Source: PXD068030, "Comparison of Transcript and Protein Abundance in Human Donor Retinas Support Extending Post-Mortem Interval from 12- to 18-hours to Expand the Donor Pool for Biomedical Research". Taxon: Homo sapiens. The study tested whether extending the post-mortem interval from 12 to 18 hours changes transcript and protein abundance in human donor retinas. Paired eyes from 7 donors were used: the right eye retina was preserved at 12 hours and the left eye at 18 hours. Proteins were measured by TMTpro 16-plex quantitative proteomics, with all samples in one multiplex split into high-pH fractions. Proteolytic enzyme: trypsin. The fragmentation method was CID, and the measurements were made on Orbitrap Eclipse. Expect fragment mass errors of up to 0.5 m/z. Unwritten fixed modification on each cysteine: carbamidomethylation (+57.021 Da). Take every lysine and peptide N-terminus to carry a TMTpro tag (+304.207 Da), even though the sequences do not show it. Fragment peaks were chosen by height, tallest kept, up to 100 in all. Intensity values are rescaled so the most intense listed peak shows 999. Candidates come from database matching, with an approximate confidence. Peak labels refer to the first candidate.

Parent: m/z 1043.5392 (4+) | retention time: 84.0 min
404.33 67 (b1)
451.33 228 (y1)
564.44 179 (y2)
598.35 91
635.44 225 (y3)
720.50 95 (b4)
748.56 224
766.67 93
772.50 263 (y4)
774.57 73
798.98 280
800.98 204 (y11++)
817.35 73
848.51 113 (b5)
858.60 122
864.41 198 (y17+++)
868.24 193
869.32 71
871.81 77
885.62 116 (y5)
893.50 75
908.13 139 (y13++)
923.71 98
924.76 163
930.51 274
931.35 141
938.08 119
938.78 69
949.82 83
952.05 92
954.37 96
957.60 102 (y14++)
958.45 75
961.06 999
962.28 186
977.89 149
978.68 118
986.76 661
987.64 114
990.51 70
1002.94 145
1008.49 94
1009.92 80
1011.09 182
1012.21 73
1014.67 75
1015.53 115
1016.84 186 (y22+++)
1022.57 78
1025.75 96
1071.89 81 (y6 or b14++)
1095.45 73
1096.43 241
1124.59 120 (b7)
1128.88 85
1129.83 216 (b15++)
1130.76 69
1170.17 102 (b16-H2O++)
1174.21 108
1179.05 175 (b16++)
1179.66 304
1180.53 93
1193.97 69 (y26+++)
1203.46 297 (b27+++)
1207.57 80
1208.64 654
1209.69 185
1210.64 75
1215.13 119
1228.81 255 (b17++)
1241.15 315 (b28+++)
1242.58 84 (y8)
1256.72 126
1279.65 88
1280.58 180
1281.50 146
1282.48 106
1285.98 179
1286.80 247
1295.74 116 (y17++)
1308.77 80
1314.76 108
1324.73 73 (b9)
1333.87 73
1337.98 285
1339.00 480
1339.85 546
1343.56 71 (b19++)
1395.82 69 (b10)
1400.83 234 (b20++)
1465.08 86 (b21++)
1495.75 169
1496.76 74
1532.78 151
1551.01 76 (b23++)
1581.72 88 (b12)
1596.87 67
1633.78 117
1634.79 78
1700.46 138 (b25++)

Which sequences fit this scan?
- VTSQQFEAEAADEKDVVDNDEGNWLHAIK: 0.99

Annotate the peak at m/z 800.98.
m/z 800.98 is y11++: the last 11 residues (NDEGNWLHAIK), charge 2+.

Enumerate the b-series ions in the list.
b1, b4, b5, b7, b9, b10, b12, b15, b16, b17, b19, b20, b21, b23, b25, b27 and b28.

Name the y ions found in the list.
y1, y2, y3, y4, y5, y8, y11, y13, y14, y17, y22 and y26.